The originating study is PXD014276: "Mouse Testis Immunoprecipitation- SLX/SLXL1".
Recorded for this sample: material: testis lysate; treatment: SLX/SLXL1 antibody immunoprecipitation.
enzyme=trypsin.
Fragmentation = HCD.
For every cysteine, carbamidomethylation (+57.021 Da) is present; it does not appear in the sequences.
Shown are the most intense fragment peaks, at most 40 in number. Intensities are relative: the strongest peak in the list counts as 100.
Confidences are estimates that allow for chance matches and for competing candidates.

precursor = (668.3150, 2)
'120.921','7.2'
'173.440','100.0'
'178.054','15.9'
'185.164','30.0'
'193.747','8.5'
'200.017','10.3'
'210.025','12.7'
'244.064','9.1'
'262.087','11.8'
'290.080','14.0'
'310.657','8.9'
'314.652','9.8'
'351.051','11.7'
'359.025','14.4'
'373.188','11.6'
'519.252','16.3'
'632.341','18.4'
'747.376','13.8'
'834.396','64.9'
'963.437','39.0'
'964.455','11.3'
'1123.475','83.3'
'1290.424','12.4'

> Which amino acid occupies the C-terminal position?
Arginine, i.e. R.

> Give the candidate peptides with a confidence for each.
LVCESDIQESR - firm, 99%

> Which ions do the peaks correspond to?
519.252 y4 | 632.341 y5 +I | 747.376 y6 +D | 834.396 y7 +S | 963.437 y8 +E | 1123.475 y9 +C | 373.188 b3 +LVC | 185.164 a2 | 262.087 internal CE-CO | 290.080 internal CE

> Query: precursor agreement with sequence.
+1.4 ppm, based on a calculated m/z of 668.3141.